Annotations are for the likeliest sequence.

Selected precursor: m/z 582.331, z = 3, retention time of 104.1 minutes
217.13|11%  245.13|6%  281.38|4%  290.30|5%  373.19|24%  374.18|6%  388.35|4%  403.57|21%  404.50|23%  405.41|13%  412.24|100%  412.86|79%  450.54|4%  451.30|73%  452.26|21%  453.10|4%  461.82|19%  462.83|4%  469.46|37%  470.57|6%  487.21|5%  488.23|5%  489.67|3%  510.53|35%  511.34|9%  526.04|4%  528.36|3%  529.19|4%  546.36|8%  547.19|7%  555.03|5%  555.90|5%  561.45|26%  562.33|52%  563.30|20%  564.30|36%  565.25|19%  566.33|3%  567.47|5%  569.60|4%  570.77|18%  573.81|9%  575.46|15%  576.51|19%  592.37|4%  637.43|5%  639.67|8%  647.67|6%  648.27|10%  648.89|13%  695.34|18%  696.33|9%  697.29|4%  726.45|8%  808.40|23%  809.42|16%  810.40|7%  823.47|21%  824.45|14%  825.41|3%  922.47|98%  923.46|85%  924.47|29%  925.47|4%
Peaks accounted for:
m/z 451.30: y1 +K[TMTpro]
m/z 290.30: y2++ +Q
m/z 726.45: y3 +F
m/z 823.47: y4 +P
m/z 412.24: y4++
m/z 469.46: y5++ +N
m/z 526.04: y6++ +L
m/z 564.30: b2 +[TMTpro]-VC[Carbamidomethyl]
m/z 695.34: b3 +M
m/z 808.40: b4 +L
m/z 922.47: b5 +N
m/z 461.82: b5++
m/z 510.53: b6++ +P
m/z 648.27: b8++ +FQ
m/z 561.45: y2-H2O
m/z 562.33: y2-NH3
m/z 546.36: b2-H2O
m/z 576.51: p-H2O+++
m/z 452.26: y1 isotope
m/z 563.30: y2-NH3 isotope
m/z 696.33: b3 isotope
m/z 809.42: b4 isotope
m/z 824.45: y4 isotope
Putative IDs:
1) [TMTpro]-VC[Carbamidomethyl]MLNPFQK[TMTpro] (firm)
Mods: a TMTpro tag on the N-terminus, carbamidomethylation on C2 and a TMTpro tag on K9 | Monoisotopic mass: 1743.9661 Da | Intensity explained: 57% | Bond coverage: 7 of 8 | Protein match: Endothelin receptor type B (Ednrb, P21451) | Protein's organism: Rattus norvegicus | Residues whose order the peaks leave open: V1-C2

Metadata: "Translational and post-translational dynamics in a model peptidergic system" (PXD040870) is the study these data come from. Species sampled: Rattus norvegicus. Sample conditions: strain: Sprague Dawley; material: supraoptic nucleus (neuronal cell bodies); group: treatments mixed within TMT plex: control and 48 h water deprivation; fraction: 13. For digestion, trypsin was used. Instrument: Orbitrap Fusion Lumos (fragmentation by CID). MS2 resolution: low (0.5 m/z tolerance).